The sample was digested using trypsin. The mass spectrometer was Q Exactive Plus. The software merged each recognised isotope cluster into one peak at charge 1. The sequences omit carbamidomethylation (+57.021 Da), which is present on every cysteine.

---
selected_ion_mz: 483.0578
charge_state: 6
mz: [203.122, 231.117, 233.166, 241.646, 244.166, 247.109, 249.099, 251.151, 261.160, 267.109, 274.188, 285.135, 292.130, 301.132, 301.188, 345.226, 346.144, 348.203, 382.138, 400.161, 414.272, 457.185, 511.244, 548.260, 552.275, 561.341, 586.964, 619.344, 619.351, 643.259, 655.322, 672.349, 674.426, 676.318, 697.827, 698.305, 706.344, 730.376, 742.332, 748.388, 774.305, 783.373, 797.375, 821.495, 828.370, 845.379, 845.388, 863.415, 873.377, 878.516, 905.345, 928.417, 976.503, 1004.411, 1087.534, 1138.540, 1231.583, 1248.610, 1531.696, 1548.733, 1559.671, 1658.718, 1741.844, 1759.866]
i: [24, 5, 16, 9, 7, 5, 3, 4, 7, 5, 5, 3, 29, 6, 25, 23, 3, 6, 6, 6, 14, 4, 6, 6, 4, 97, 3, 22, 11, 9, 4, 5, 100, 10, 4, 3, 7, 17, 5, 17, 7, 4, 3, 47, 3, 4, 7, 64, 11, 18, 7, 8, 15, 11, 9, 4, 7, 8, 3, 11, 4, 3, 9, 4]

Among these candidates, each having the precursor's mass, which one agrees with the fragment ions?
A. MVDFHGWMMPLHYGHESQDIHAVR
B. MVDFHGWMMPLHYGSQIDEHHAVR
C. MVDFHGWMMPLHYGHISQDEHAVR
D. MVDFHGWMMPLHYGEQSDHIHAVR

B (MVDFHGWMMPLHYGSQIDEHHAVR). Number of matched b and y ions: 11 for A, 15 for B, 11 for C and 11 for D.

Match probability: 0.99
Fragment ions:
- 203.122: a2
- 231.117: b2
- 241.646: y4++
- 274.188: y2
- 345.226: y3
- 346.144: b3
- 348.203: internal PLH
- 382.138: internal DEH
- 400.161: internal DFH
- 457.185: internal DFHG
- 586.964: y15+++
- 619.344: y5
- 655.322: internal PLHYGS
- 697.827: y12-NH3++
- 706.344: y12++
- 730.376: y6-H2O
- 748.388: y6
- 845.379: a7
- 863.415: y7
- 873.377: b7
- 976.503: y8
- 1004.411: b8
- 1087.534: y9-NH3
- 1231.583: y11-NH3
- 1248.610: y11
- 1531.696: y13-NH3
- 1548.733: y13
- 1741.844: y15-NH3